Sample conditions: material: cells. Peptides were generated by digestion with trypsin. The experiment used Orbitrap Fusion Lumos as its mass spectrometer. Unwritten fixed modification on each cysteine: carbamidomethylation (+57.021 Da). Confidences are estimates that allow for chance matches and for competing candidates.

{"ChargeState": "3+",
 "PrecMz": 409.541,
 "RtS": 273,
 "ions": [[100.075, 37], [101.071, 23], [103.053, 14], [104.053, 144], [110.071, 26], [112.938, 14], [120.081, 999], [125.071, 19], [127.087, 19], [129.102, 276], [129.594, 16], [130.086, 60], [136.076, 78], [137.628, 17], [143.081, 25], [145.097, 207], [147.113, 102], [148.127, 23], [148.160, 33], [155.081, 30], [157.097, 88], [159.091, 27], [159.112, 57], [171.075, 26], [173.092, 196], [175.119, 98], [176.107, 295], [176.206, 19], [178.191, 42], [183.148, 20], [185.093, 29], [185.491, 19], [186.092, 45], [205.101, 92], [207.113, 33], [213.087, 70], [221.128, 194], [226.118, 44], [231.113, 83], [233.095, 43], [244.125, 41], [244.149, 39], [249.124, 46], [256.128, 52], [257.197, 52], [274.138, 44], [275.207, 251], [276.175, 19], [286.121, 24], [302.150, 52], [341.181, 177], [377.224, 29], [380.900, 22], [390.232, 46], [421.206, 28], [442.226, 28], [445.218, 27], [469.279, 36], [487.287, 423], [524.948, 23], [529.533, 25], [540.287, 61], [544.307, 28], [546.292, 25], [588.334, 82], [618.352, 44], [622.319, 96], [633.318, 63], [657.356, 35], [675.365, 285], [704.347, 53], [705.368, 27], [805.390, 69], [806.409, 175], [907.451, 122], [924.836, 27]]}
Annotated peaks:
- y1, 147.113
- y2, 275.207
- y3, 390.232
- y4, 487.287
- y4 2+, 244.149
- y5, 588.334
- y6, 675.365
- y7, 806.409
- y8, 907.451
- b2, 249.124
- b4, 421.206
- y1-H2O, 129.102
- y1-NH3, 130.086
- y2-H2O, 257.197
- y2-NH3 2+, 129.594
- y4-H2O, 469.279
- y6-H2O, 657.356
- y8-H2O 2+, 445.218
- b2-H2O, 231.113
- b3-H2O, 302.150
- a2, 221.128
- internal TA-CO, 145.097
- internal TA-H2O, 155.081
- internal TA, 173.092
- internal PD-CO, 185.093
- internal TM-CO, 205.101
- internal PD, 213.087
- internal TM, 233.095
- internal TAT-H2O, 256.128
- internal TAT, 274.138
- internal PDK, 341.181
- internal TPDK, 442.226
- imm(M), 104.053
- imm(F), 120.081
Top hit: FTATMSTPDKK
Posterior probability: 0.99
Molecular formula: C53H87N13O18S; Calculated monoisotopic mass: 1225.6013 Da; Explained intensity: 71%; Bond coverage: 9 of 10; Order not fixed by the main ion series: F1-T2